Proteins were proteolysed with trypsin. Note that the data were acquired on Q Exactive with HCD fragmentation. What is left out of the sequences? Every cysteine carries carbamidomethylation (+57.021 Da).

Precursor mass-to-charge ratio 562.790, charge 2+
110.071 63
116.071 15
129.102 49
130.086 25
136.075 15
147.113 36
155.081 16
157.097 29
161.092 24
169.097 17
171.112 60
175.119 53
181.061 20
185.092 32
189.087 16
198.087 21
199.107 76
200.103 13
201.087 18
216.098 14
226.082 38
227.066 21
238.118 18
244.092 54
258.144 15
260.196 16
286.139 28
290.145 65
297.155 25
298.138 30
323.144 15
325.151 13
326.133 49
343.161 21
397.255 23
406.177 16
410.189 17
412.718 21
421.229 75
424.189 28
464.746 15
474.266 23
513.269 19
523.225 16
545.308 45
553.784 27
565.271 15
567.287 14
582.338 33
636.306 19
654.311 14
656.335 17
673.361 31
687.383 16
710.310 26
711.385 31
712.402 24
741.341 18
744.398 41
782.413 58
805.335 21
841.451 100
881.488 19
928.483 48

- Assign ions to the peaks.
  147.11 (y1 +K), 260.20 (y2 +L), 397.26 (y3 +H), 582.34 (y5 +AN), 711.39 (y6 +E), 782.41 (y7 +A), 881.49 (y8 +V), 244.09 (b2 +QD), 343.16 (b3 +V), 129.10 (y1-18), 130.09 (y1-17), 226.08 (b2-18), 227.07 (b2-17), 325.15 (b3-18), 326.13 (b3-17), 710.31 (b7-18), 424.19 (b8-18^2), 216.10 (a2), 553.78 (prec-18^2), 286.14 (internal-DVA), 323.14 (internal-ANH), 110.07 (imm. H)

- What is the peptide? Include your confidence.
  QDVAEANHLK
P(correct): 0.99
Close rivals: nothing close

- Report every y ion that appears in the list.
  y1, y2, y3, y5, y6, y7 and y8.